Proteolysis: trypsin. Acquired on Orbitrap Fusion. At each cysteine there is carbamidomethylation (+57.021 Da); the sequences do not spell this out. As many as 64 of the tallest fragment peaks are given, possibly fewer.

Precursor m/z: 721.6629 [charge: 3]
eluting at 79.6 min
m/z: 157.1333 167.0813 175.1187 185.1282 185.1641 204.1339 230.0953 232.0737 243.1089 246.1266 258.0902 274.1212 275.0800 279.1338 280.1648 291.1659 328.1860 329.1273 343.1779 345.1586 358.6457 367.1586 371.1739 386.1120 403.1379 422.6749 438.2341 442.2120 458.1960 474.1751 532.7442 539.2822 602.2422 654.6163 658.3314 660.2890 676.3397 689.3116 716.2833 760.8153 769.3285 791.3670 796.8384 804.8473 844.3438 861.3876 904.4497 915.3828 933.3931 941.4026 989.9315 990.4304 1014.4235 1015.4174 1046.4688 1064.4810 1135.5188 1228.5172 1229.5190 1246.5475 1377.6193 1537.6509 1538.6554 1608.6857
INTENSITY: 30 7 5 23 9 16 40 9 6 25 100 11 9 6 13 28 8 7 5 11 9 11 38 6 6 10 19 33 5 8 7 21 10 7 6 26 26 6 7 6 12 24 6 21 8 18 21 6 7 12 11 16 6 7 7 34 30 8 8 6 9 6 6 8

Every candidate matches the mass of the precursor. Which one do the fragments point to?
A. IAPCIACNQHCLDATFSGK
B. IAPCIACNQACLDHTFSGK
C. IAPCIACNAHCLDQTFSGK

Candidate B, IAPCIACNQACLDHTFSGK.

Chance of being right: 0.99
What each peak is:
m/z 204.1339: y2
m/z 291.1659: y3
m/z 438.2341: y4
m/z 539.2822: y5
m/z 676.3397: y6
m/z 791.3670: y7
m/z 904.4497: y8
m/z 1064.4810: y9
m/z 532.7442: y9(2+)
m/z 1135.5188: y10
m/z 1377.6193: y12
m/z 689.3116: y12(2+)
m/z 1537.6509: y13
m/z 769.3285: y13(2+)
m/z 1608.6857: y14
m/z 804.8473: y14(2+)
m/z 861.3876: y15(2+)
m/z 941.4026: y16(2+)
m/z 989.9315: y17(2+)
m/z 660.2890: y17(3+)
m/z 185.1282: b2
m/z 442.2120: b4
m/z 658.3314: y6-H2O
m/z 1046.4688: y9-H2O
m/z 1246.5475: y11-NH3
m/z 760.8153: y13-NH3(2+)
m/z 157.1333: a2
m/z 230.0953: int PC-CO
m/z 232.0737: int AC
m/z 243.1089: int NQ
m/z 246.1266: int CI-CO
m/z 258.0902: int PC
m/z 274.1212: int CI
m/z 275.0800: int CN
m/z 329.1273: int APC
m/z 345.1586: int CIA
m/z 371.1739: int PCI
m/z 403.1379: int CNQ
m/z 474.1751: int ACNQ
m/z 602.2422: int PCIAC
m/z 716.2833: int PCIACN
m/z 990.4304: y17(2+) 13C
m/z 1538.6554: y13 13C